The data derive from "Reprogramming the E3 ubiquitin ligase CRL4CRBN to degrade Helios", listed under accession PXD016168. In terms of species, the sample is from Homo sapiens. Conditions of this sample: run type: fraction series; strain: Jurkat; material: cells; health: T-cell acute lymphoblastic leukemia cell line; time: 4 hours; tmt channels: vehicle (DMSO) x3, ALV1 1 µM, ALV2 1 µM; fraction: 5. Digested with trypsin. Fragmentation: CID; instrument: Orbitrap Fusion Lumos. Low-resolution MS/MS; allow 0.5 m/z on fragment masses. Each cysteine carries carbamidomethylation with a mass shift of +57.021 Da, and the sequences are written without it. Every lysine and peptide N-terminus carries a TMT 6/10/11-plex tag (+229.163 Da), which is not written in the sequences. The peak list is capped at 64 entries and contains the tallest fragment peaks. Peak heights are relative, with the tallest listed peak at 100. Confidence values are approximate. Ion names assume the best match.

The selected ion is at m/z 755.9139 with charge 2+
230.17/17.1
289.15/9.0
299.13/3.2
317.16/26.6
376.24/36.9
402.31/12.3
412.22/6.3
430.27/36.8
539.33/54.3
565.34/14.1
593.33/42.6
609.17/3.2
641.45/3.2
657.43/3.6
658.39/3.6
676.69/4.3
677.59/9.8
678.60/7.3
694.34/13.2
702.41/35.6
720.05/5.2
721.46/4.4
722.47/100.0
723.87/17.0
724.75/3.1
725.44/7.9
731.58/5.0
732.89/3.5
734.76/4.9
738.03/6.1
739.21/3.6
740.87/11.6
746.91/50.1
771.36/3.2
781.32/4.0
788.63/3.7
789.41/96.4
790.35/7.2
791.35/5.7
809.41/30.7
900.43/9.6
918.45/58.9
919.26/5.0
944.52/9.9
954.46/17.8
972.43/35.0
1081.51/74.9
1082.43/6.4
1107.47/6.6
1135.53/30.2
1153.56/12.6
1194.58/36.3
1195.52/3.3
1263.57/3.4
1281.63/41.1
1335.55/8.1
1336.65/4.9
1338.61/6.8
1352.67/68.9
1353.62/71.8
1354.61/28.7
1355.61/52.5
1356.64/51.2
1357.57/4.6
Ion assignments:
376.24,y1+
539.33,y2+
702.41,y3+
789.41,y4+
918.45,y5+
1081.51,y6+
1194.58,y7+
317.16,b1+
430.27,b2+
593.33,b3+
722.47,b4+
809.41,b5+
972.43,b6+
1135.53,b7+
771.36,y4-H2O+
900.43,y5-H2O+
412.22,b2-H2O+
954.46,b6-H2O+
289.15,a1+
402.31,a2+
565.34,a3+
694.34,a4+
781.32,a5+
944.52,a6+
1107.47,a7+
746.91,p-H2O++
790.35,y4+ M+1
919.26,y5+ M+1
1082.43,y6+ M+1
1195.52,y7+ M+1
Putative IDs:
1. SLYESYYK - 99%
Mods: only the fixed ones
Monoisotopic mass: 1509.8121 Da
Bond coverage: 7 of 7
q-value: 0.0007
Protein match: Epidermal growth factor receptor substrate 15-like 1 (EPS15L1, Q9UBC2)
Protein positions: 17-24
Cleavage: one end was not made by the enzyme